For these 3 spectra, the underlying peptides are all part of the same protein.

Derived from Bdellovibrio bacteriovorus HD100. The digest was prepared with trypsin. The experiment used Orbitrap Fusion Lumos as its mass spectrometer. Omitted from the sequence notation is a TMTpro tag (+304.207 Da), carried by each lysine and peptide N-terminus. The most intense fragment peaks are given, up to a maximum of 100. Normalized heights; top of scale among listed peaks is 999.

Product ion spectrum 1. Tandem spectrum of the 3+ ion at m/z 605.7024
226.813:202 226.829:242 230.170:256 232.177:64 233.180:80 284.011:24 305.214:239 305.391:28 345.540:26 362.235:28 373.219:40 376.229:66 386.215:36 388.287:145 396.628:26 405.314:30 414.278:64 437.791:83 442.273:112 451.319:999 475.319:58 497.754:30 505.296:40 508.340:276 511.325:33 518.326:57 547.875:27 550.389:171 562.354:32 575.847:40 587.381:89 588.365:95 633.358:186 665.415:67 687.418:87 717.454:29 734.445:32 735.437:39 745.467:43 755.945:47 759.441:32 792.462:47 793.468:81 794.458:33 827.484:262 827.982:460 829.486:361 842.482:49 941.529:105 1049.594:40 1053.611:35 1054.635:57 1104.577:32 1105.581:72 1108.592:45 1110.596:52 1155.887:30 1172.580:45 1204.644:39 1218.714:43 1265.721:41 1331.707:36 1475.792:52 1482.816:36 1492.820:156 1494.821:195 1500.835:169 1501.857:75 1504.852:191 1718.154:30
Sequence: HKFEDVK
Confidence: 99%
Other candidates: none
Interpreted peaks:
305.214 → tag ion
414.278 → a1
437.791 → b2++
442.273 → b1
451.319 → y1
511.325 → b3++
550.389 → y2
575.847 → b4++
633.358 → b5++
665.415 → y3
687.418 → y6++
794.458 → y4
941.529 → y5
1265.721 → b5

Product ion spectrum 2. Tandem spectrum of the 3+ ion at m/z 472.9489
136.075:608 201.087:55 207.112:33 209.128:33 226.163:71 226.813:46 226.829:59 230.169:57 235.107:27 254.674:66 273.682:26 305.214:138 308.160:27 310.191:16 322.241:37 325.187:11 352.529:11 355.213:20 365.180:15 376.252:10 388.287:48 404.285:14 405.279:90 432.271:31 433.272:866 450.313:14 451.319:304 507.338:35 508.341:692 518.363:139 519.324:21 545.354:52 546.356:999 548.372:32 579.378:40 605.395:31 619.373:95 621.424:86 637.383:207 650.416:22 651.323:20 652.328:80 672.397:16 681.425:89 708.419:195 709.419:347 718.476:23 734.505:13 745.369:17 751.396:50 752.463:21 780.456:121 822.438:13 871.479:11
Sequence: QLYAEGK
Confidence: 99%
Other candidates: none
Interpreted peaks:
136.075 → imm. Y
201.087 → int(AE)
207.112 → int(YA-CO)
226.163 → y1++
235.107 → int(YA)
254.674 → y2++
305.214 → tag ion
310.191 → y3-H2O++
405.279 → a1
433.272 → b1
451.319 → y1
508.341 → y2
518.363 → a2
546.356 → b2
619.373 → y3-H2O
637.383 → y3
681.425 → a3
708.419 → y4
709.419 → b3
752.463 → a4
780.456 → b4
871.479 → y5

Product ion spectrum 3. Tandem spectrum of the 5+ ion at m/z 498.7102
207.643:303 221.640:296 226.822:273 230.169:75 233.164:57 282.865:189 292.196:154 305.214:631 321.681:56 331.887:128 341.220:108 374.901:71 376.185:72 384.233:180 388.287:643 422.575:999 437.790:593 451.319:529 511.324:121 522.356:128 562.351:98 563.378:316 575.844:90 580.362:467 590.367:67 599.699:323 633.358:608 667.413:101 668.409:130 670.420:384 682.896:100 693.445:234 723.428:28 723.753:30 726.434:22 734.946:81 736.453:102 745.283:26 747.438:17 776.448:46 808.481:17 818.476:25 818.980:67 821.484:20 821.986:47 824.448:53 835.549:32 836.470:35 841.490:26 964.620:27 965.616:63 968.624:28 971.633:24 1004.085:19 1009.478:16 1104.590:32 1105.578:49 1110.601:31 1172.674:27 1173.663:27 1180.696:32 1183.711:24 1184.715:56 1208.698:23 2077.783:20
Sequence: HKFEDVKIEK
Confidence: 99%
Other candidates: none
Interpreted peaks:
221.640 → b1++
292.196 → b2+++
305.214 → tag ion
341.220 → b3+++
384.233 → b4+++
422.575 → b5+++
437.790 → b2++
451.319 → y1
511.324 → b3++
562.351 → y2-H2O
563.378 → y4++
575.844 → b4++
580.362 → y2
599.699 → b7+++
633.358 → b5++
670.420 → y6++
682.896 → b6++
693.445 → y3
726.434 → y7-NH3++
734.946 → y7++
776.448 → int(EDVK)
808.481 → y8++
824.448 → int(KFED)

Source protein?
Arginine--tRNA ligase (argS, Q6MLI2).

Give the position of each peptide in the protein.
QLYAEGK (281-287), HKFEDVK (328-334), HKFEDVKIEK (328-337).

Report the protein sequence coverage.
Coverage 3% (17/580 residues).